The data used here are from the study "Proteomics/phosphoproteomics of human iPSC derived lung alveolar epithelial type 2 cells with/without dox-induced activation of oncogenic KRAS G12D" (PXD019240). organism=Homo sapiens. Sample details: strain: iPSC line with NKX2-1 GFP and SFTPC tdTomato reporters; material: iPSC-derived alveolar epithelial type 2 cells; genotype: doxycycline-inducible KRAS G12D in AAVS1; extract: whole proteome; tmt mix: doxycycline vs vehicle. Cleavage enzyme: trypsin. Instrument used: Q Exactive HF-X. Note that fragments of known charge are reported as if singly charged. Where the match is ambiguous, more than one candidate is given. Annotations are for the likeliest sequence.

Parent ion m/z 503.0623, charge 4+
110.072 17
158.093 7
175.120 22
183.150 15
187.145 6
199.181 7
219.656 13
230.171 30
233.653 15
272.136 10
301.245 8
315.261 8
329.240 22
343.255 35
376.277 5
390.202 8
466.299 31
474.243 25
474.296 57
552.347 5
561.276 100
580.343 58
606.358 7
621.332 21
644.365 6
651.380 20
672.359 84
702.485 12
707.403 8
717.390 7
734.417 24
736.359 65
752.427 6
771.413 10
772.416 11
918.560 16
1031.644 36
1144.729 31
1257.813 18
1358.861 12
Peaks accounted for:
| m/z | ion |
|---|---|
| 580.34 | b3 |
| 1031.64 | y7 |
| 1144.73 | y8 |
| 466.30 | b2 |
| 230.17 | intact tag |
| 734.42 | b5-H2O |
| 329.24 | b1 |
| 175.12 | y1 |
| 651.38 | b4 |
| 1257.81 | y9 |
| 110.07 | imm. H |
| 918.56 | y6 |
| 233.65 | b2²⁺ |
| 702.49 | y4 |
| 1358.86 | y10 |
| 301.25 | a1 |
| 158.09 | y1-NH3 |
| 752.43 | b5 |
| 552.35 | a3 |
ID: (tmt)-VHNATLILSEGLK(tmt)R, almost certain
Mods: a TMT 6/10/11-plex tag on the N-terminus and a TMT 6/10/11-plex tag on K13
Monoisotopic mass: 2008.2199 Da
Share of listed intensity explained: 43%
Protein's organism: Homo sapiens
Measured neutral mass: 2008.220 Da
Order not shown by the fragments: S9-E10, G11-K13